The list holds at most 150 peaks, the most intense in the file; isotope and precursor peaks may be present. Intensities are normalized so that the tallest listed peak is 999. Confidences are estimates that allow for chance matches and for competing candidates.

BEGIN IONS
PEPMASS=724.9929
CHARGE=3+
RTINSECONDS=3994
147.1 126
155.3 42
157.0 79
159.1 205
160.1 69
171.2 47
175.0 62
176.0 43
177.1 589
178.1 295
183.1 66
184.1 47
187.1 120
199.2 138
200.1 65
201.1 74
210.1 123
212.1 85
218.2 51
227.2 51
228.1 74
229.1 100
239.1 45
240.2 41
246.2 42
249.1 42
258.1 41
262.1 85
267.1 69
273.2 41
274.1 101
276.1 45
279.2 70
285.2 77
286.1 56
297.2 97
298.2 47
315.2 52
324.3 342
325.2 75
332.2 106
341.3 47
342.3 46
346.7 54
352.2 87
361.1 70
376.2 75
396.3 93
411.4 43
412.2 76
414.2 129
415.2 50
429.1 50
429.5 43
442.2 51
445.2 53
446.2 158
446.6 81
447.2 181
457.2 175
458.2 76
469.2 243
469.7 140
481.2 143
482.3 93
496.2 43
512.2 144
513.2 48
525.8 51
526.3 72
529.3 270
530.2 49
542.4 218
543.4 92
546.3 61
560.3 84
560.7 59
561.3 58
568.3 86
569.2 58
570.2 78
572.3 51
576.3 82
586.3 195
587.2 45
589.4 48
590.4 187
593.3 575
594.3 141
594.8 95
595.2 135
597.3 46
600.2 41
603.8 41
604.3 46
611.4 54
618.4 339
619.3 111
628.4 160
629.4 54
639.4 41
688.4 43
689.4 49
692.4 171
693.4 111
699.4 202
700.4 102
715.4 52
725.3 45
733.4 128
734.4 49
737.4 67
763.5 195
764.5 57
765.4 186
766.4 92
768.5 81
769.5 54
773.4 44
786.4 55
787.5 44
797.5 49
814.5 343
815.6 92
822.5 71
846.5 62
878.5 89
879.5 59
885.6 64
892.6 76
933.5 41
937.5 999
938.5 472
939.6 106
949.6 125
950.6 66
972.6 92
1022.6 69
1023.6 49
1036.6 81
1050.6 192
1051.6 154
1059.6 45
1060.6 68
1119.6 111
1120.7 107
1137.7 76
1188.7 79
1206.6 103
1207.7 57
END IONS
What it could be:
  [+57.0215]-FFEHFGDLSSADAVM[+15.9949]NNAK | 65%
Precursor neutral mass: 2171.957 Da
Matched peaks: [(147.1, "y1"), (177.1, "a1"), (218.2, "y2"), (297.2, "y5²⁺"), (324.3, "a2"), (332.2, "y3"), (352.2, "b2"), (446.2, "y4"), (469.2, "b7²⁺"), (593.3, "y5"), (594.3, "y5+i"), (618.4, "b4"), (619.3, "b4+i"), (692.4, "y6"), (763.5, "y7"), (764.5, "y7+i"), (765.4, "b5"), (766.4, "b5+i"), (822.5, "b6"), (878.5, "y8"), (879.5, "y8+i"), (937.5, "b7"), (938.5, "b7+i"), (949.6, "y9"), (950.6, "y9+i"), (1036.6, "y10"), (1050.6, "b8"), (1051.6, "b8+i"), (1119.6, "b9-H2O"), (1137.7, "b9"), (1206.6, "b10-H2O"), (1207.7, "b10-H2O+i")]

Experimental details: The protein sample was treated with trypsin for digestion. Fragmentation | HCD. Fragment m/z values are accurate only to about 0.5.